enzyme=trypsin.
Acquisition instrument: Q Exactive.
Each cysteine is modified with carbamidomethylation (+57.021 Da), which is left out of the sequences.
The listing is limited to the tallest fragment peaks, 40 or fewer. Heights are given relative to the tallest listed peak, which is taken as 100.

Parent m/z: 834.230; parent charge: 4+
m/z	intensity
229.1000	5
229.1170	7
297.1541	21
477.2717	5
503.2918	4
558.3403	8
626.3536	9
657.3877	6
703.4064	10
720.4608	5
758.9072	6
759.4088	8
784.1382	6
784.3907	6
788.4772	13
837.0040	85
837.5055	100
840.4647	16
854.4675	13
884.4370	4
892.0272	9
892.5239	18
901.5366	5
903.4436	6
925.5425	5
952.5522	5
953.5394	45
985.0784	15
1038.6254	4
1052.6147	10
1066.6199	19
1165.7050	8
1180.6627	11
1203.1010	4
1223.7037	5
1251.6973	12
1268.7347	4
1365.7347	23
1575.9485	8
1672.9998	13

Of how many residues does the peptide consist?
Peptide length = 31 residues.

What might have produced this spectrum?
* DLGALRDIVINANPAQPPLSLLVLHSLLSQR | 98%

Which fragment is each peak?
503.2918 -> y4 | 703.4064 -> y6 | 840.4647 -> y7 | 1052.6147 -> y9 | 1165.7050 -> y10 | 1575.9485 -> y14 | 788.4772 -> y14(2+) | 1672.9998 -> y15 | 837.0040 -> y15(2+) | 558.3403 -> y15(3+) | 985.0784 -> y18(2+) | 229.1170 -> b2 | 626.3536 -> b6 | 854.4675 -> b8 | 953.5394 -> b9 | 477.2717 -> b9(2+) | 1066.6199 -> b10 | 1180.6627 -> b11 | 1251.6973 -> b12 | 1365.7347 -> b13 | 892.0272 -> y16-H2O(2+) | 892.5239 -> y16-NH3(2+) | 758.9072 -> b15-NH3(2+) | 925.5425 -> a9 | 1038.6254 -> a10 | 1223.7037 -> a12 | 297.1541 -> int PAQ | 759.4088 -> b15-NH3(2+) isotope | 837.5055 -> y15(2+) isotope

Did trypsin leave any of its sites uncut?
The sequence shows 1: after R6.